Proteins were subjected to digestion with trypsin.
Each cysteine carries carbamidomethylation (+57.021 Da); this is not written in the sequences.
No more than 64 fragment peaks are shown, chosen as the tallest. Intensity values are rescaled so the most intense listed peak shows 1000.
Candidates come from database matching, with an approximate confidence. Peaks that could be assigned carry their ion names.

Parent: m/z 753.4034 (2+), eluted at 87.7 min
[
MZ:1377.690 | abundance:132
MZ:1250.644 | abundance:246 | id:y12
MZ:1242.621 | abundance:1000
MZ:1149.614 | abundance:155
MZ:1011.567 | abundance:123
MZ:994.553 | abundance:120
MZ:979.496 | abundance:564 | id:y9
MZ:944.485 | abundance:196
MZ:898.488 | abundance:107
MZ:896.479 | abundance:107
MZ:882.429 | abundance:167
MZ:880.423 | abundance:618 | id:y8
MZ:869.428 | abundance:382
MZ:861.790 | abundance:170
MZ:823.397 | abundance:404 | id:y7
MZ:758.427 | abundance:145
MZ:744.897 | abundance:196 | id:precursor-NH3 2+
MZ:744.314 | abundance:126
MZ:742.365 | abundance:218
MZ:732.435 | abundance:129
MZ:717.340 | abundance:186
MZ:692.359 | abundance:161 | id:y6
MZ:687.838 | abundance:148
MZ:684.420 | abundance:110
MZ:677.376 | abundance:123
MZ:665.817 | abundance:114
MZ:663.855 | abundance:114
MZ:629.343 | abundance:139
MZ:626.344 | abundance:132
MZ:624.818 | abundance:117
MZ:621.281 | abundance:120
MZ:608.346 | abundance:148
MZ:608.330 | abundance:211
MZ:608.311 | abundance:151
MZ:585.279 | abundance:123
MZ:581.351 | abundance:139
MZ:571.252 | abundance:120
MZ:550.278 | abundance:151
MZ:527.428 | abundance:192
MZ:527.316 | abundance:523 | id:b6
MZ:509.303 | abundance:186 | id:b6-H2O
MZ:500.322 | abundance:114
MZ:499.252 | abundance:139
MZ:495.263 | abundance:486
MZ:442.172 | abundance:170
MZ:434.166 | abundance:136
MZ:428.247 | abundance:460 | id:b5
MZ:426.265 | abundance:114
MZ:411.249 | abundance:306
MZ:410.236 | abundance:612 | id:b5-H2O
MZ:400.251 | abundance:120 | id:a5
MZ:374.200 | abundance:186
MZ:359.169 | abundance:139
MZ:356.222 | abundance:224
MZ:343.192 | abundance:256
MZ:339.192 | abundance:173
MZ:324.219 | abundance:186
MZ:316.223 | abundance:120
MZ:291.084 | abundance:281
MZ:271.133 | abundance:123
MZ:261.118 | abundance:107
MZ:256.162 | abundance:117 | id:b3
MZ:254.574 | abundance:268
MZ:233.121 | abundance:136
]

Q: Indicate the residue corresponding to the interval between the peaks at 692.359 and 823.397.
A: Delta = 131.038; match: methionine (M) (residue mass 131.040).

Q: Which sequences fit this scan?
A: ALATAVVGMVDSIMK (0.99)

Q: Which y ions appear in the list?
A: y6, y7, y8, y9 and y12.